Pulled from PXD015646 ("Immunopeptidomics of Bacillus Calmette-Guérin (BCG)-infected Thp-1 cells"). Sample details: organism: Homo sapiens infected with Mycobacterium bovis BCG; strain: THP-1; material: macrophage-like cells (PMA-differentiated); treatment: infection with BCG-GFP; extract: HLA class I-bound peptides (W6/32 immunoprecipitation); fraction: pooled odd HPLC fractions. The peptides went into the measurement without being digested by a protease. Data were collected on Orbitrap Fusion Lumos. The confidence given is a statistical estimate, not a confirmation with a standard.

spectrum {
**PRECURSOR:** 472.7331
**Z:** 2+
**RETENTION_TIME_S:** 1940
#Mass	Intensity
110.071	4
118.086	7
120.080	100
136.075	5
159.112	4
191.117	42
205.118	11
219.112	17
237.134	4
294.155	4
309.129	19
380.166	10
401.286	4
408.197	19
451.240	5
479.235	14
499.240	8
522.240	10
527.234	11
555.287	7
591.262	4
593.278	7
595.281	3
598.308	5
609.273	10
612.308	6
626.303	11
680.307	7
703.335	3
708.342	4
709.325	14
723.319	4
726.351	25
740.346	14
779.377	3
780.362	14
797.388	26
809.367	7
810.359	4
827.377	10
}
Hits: {"FANGHVNSV": 0.99}
Modifications: none
Formula: C41H61N13O13
Observed mass: 943.452 Da
Interpreted peaks: 118.09 is y1, 205.12 is y2, 555.29 is y5, 612.31 is y6, 726.35 is y7, 797.39 is y8, 219.11 is b2, 527.23 is b5, 626.30 is b6, 740.35 is b7, 827.38 is b8, 595.28 is y6-NH3, 708.34 is y7-H2O, 709.33 is y7-NH3, 779.38 is y8-H2O, 780.36 is y8-NH3, 609.27 is b6-NH3, 723.32 is b7-NH3, 809.37 is b8-H2O, 191.12 is a2, 499.24 is a5, 598.31 is a6, 237.13 is internal HV, 294.16 is internal GHV, 309.13 is internal NGH, 380.17 is internal ANGH, 408.20 is internal NGHV, 110.07 is imm. H, 120.08 is imm. F